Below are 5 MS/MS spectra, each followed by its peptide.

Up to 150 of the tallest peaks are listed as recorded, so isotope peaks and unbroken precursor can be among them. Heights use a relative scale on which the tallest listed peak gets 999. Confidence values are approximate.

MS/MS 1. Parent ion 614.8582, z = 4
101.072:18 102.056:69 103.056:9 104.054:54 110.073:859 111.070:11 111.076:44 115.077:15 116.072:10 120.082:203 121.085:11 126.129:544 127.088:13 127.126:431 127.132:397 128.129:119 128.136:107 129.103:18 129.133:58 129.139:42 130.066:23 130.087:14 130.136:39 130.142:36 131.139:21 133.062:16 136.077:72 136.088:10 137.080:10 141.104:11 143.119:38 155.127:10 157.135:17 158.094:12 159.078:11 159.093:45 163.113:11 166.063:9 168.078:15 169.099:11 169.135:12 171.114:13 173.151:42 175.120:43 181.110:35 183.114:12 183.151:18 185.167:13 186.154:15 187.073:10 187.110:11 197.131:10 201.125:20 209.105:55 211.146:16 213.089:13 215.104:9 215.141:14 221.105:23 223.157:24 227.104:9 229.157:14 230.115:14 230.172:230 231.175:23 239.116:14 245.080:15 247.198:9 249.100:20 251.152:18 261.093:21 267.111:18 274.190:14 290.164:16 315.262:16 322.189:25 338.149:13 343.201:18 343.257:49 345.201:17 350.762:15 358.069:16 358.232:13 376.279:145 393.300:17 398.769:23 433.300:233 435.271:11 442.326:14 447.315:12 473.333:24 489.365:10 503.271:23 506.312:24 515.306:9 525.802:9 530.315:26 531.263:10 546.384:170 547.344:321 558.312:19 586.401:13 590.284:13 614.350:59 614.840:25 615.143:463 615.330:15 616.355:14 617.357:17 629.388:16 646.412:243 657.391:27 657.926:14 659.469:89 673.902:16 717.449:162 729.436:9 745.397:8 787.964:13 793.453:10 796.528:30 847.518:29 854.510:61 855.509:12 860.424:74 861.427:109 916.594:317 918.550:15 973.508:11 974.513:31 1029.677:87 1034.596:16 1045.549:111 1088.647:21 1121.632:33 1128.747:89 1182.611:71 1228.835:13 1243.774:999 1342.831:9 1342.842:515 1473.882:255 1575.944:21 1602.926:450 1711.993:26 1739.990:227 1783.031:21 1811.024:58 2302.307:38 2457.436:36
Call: (tmt)-LK(tmt)TDLVDVMEHAVNGK(tmt)
Certainty: confident
Other candidates: none close
Peak assignments: 376.279: y1, 433.300: y2, 547.344: y3, 646.412: y4, 717.449: y5, 854.510: y6, 343.257: b1, 350.762: b2 2+, 916.594: b4, 1029.677: b5, 1128.747: b6, 1243.774: b7, 1342.842: b8, 1473.882: b9, 1602.926: b10, 1739.990: b11, 1811.024: b12, 530.315: y3-NH3, 629.388: y4-NH3, 793.453: b10-NH3 2+, 315.262: a1, 1711.993: a11, 1783.031: a12, 143.119: internal AV-CO, 171.114: internal AV, 181.110: internal HA-CO, 187.110: internal VD-CO, 209.105: internal HA, 215.104: internal VD, 239.116: internal EH-CO, 249.100: internal EH-H2O, 261.093: internal ME, 267.111: internal EH, 338.149: internal EHA, 102.056: imm. E, 104.054: imm. M, 110.073: imm. H, 230.172: whole tag, 126.129: reporter, 127.126: reporter, 127.132: reporter, 128.129: reporter, 128.136: reporter, 129.133: reporter, 129.139: reporter, 130.136: reporter, 130.142: reporter, 131.139: reporter, 111.076: imm. H 13C, 231.175: whole tag 13C, 855.509: y6 13C

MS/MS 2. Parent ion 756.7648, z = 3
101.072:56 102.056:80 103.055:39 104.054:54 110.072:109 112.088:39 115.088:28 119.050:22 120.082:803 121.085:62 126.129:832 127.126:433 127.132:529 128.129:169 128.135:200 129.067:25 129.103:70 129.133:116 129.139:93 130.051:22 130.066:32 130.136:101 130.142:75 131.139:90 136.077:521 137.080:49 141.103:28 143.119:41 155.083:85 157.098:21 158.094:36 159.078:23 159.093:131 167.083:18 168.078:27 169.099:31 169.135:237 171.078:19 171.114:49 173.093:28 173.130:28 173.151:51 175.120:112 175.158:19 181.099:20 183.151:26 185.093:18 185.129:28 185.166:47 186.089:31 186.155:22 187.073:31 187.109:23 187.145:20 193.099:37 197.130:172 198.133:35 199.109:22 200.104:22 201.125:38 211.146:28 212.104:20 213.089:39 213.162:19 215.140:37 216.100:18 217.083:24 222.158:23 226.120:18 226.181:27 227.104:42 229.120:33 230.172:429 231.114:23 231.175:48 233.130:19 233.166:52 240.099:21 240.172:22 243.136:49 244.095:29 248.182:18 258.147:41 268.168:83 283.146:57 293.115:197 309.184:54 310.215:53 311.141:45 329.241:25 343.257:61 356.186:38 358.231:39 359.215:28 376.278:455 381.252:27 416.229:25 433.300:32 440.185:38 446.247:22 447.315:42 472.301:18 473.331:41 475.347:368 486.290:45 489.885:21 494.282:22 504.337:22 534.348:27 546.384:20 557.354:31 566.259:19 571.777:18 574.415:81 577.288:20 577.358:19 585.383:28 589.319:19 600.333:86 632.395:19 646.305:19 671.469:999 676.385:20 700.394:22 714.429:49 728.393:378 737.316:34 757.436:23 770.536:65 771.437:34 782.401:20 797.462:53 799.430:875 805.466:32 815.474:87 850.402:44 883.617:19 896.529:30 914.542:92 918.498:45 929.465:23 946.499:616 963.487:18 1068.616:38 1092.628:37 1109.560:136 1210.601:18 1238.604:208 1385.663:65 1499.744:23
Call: (tmt)-QQNQAFYEFLVPVVK(tmt)
Certainty: confident
Other candidates: none close
Peak assignments: 376.278: y1, 475.347: y2, 574.415: y3, 671.469: y4, 770.536: y5, 883.617: y6, 358.231: b1, 486.290: b2, 600.333: b3, 728.393: b4, 799.430: b5, 946.499: b6, 1109.560: b7, 1238.604: b8, 1385.663: b9, 782.401: b5-NH3, 929.465: b6-NH3, 700.394: a4, 771.437: a5, 918.498: a6, 169.135: internal VP-CO, 185.166: internal LV-CO, 197.130: internal VP, 200.104: internal QA, 213.162: internal LV, 283.146: internal FY-CO, 293.115: internal YE, 310.215: internal LVP, 311.141: internal FY, 440.185: internal FYE, 101.072: imm. Q, 102.056: imm. E, 120.082: imm. F, 136.077: imm. Y, 230.172: whole tag, 126.129: reporter, 127.126: reporter, 127.132: reporter, 128.129: reporter, 128.135: reporter, 129.133: reporter, 129.139: reporter, 130.136: reporter, 130.142: reporter, 131.139: reporter, 121.085: imm. F 13C, 137.080: imm. Y 13C, 198.133: internal VP 13C, 231.175: whole tag 13C

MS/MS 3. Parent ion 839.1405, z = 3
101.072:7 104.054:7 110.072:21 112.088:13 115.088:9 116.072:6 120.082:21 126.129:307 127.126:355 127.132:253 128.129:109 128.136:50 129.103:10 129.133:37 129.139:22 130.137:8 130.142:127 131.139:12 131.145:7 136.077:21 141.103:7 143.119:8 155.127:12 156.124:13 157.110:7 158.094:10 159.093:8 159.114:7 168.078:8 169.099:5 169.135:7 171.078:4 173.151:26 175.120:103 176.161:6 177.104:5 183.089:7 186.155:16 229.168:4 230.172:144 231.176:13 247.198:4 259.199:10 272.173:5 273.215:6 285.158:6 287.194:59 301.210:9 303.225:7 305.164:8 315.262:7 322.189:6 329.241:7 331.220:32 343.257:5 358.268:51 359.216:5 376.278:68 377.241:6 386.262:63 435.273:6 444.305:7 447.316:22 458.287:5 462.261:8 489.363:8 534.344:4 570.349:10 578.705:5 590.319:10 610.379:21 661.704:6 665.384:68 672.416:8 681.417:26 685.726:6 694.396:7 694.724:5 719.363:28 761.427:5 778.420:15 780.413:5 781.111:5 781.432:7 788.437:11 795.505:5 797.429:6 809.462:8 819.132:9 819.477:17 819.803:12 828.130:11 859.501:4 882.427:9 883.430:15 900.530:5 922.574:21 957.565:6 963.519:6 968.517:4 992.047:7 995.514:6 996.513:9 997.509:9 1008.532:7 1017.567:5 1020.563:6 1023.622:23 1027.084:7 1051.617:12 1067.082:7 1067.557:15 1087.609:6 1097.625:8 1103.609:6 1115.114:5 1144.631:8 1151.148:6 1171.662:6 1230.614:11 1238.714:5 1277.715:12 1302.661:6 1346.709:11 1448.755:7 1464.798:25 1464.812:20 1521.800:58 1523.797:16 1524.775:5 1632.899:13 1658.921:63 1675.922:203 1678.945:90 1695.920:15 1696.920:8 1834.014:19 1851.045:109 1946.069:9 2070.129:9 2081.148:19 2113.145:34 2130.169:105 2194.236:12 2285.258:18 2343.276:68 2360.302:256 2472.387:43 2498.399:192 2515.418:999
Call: (tmt)-GVPSPVREPEK(tmt)TDMVIFR
Certainty: confident
Other candidates: none close
Peak assignments: 175.120: y1, 322.189: y2, 435.273: y3, 534.344: y4, 665.384: y5, 780.413: y6, 1238.714: y8, 1464.812: y10, 797.429: y11 2+, 1946.069: y14, 2130.169: y16, 1115.114: y17 2+, 287.194: b1, 386.262: b2, 570.349: b4, 922.574: b7, 1051.617: b8, 1277.715: b10, 1851.045: b13, 2081.148: b15, 2194.236: b16, 1097.625: b16 2+, 157.110: y1-H2O, 158.094: y1-NH3, 305.164: y2-NH3, 2113.145: y16-NH3, 859.501: b12-H2O 2+, 1834.014: b13-NH3, 259.199: a1, 358.268: a2, 1023.622: a8, 2515.418: prec, 104.054: imm. M, 112.088: imm. R-NH3, 120.082: imm. F, 230.172: whole tag, 126.129: reporter, 127.126: reporter, 127.132: reporter, 128.129: reporter, 128.136: reporter, 129.133: reporter, 129.139: reporter, 130.137: reporter, 130.142: reporter, 131.139: reporter, 131.145: reporter, 231.176: whole tag 13C

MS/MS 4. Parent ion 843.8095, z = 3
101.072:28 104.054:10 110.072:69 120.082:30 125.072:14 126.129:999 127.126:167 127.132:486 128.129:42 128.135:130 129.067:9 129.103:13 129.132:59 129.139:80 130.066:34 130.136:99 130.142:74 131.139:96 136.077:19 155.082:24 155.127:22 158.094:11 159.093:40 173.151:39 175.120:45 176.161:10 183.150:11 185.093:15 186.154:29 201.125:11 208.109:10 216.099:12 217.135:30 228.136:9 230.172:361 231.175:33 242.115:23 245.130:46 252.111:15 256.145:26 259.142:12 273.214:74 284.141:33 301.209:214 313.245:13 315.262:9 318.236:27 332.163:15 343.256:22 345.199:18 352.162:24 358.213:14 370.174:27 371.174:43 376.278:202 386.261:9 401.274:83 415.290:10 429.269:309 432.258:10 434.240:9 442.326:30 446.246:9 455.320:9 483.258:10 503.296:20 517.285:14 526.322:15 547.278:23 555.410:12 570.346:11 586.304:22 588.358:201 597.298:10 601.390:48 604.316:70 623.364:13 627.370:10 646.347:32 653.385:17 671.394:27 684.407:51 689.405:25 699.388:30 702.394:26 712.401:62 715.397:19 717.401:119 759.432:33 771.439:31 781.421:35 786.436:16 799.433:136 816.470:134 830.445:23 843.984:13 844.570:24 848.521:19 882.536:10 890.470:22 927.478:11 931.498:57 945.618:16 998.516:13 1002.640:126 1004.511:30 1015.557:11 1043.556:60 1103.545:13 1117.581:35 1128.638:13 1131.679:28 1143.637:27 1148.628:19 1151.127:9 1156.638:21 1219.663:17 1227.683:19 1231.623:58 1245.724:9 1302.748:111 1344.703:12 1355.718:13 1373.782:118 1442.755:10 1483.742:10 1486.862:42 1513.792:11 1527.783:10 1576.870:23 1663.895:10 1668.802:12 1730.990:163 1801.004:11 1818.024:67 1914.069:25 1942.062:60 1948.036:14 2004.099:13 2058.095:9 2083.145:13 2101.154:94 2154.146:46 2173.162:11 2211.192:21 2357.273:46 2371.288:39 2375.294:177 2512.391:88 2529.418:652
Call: (tmt)-AQPWSPFIAGNEGK(tmt)PDK(tmt)
Certainty: confident
Other candidates: none close
Peak assignments: 376.278: y1, 588.358: y3, 945.618: y4, 1002.640: y5, 1131.679: y6, 1245.724: y7, 623.364: y7 2+, 1302.748: y8, 1373.782: y9, 1486.862: y10, 1730.990: y12, 1818.024: y13, 2004.099: y14, 2101.154: y15, 301.209: b1, 429.269: b2, 526.322: b3, 712.401: b4, 799.433: b5, 1043.556: b7, 1156.638: b8, 1227.683: b9, 1527.783: b12, 1942.062: b14, 2154.146: b16, 570.346: y3-H2O, 1801.004: y13-NH3, 2083.145: y15-H2O, 2211.192: y16-H2O, 781.421: b5-H2O, 273.214: a1, 401.274: a2, 684.407: a4, 771.439: a5, 1015.557: a7, 1128.638: a8, 1914.069: a14, 2529.418: prec, 129.067: internal AG, 185.093: internal SP, 217.135: internal PF-CO, 245.130: internal PF, 256.145: internal PW-CO, 284.141: internal PW, 332.163: internal SPF, 358.213: internal PFI, 371.174: internal PWS, 415.290: internal GK(tmt), 455.320: internal K(tmt)P, 627.370: internal GK(tmt)PD, 101.072: imm. Q, 120.082: imm. F, 159.093: imm. W, 230.172: whole tag, 126.129: reporter, 127.126: reporter, 127.132: reporter, 128.129: reporter, 128.135: reporter, 129.132: reporter, 129.139: reporter, 130.136: reporter, 130.142: reporter, 131.139: reporter, 231.175: whole tag 13C

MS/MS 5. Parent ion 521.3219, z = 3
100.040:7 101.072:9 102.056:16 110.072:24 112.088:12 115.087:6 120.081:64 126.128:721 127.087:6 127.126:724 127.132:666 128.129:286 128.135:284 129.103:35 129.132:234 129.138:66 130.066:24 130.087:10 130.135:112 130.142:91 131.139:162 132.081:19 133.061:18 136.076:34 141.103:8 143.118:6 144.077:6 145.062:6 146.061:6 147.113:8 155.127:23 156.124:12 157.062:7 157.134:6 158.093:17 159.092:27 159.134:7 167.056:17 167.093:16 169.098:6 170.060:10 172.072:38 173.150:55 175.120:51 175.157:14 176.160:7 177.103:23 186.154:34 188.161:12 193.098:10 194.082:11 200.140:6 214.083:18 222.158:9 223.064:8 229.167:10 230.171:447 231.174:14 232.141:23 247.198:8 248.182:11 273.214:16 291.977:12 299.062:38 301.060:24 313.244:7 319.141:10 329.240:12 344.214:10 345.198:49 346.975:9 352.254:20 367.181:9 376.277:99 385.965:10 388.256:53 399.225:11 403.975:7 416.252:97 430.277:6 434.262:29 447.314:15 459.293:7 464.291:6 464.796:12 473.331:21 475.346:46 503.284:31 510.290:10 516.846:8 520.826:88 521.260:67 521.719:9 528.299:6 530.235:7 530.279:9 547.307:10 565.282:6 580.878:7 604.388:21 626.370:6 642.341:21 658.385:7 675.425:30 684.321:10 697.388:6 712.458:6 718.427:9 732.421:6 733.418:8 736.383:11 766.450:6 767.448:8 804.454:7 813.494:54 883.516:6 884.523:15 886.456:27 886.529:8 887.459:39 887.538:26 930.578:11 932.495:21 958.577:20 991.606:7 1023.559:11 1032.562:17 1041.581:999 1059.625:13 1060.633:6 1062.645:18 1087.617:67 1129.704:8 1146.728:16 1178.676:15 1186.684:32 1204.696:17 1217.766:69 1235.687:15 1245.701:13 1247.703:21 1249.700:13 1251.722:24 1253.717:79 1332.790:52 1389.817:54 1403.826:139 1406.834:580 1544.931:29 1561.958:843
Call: (tmt)-DANK(tmt)AEVK(tmt)
Certainty: fairly confident
Other candidates: none close
Peak assignments: 376.277: y1, 475.346: y2, 604.388: y3, 675.425: y4, 516.846: y5 2+, 1146.728: y6, 1217.766: y7, 345.198: b1, 530.279: b3, 887.538: b4, 958.577: b5, 1087.617: b6, 1186.684: b7, 1129.704: y6-NH3, 930.578: a5, 1059.625: a6, 1561.958: prec, 102.056: imm. E, 230.171: whole tag, 126.128: reporter, 127.126: reporter, 127.132: reporter, 128.129: reporter, 128.135: reporter, 129.132: reporter, 129.138: reporter, 130.135: reporter, 130.142: reporter, 131.139: reporter, 231.174: whole tag 13C, 1060.633: a6 13C

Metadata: Material from Cupriavidus necator H16 was analysed. Cells lysed in urea or heated over a 30–100 °C gradient then lysed; tryptic digestion, TMT-10plex labelling for thermal profiling; nano-LC C18, 300 min gradient; Q Exactive positive mode, top-12 DDA HCD; MaxQuant search. Proteins were proteolysed with trypsin. What were the spectra measured on? Q Exactive. Fragments with a clear isotope pattern were recalculated as singly charged ions.